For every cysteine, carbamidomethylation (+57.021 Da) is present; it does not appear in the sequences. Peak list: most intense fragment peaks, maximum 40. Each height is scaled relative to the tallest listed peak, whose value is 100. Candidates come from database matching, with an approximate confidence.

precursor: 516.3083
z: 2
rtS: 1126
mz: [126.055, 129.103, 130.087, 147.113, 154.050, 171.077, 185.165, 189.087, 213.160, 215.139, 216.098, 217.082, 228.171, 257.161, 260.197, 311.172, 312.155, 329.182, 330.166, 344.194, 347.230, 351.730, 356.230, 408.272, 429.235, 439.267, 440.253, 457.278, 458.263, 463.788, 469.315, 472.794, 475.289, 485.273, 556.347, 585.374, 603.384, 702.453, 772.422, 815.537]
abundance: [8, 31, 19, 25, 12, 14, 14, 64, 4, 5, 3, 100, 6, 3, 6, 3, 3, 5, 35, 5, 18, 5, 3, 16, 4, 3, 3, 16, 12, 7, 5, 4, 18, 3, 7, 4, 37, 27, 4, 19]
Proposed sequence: SELVKQSLK [99%]
Mods: none
Error: -0.2 ppm
Explained intensity: 91%
Cleavages seen: 8 of 8
Fragment ions:
129.103  y1-H2O
130.087  y1-NH3
147.113  y1
185.165  int(LV-CO)
189.087  a2
213.160  int(LV)
216.098  int(QS)
217.082  b2
228.171  int(VK)
257.161  int(KQ)
260.197  y2
311.172  int(QSL-H2O)
312.155  b3-H2O
329.182  int(QSL)
330.166  b3
344.194  int(KQS)
347.230  y3
351.730  y6 2+
356.230  int(VKQ)
408.272  y7 2+
429.235  b4
457.278  y4-H2O
458.263  y4-NH3
463.788  y8-H2O 2+
469.315  int(LVKQ)
472.794  y8 2+
475.289  y4
585.374  y5-H2O
603.384  y5
702.453  y6
772.422  b7
815.537  y7

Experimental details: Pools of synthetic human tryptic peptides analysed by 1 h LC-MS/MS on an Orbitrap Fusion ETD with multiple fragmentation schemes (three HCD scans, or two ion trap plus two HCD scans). Recorded for this sample: run type: standard. Method used for fragmentation: HCD. No biological sample was used; the peptides were synthesised.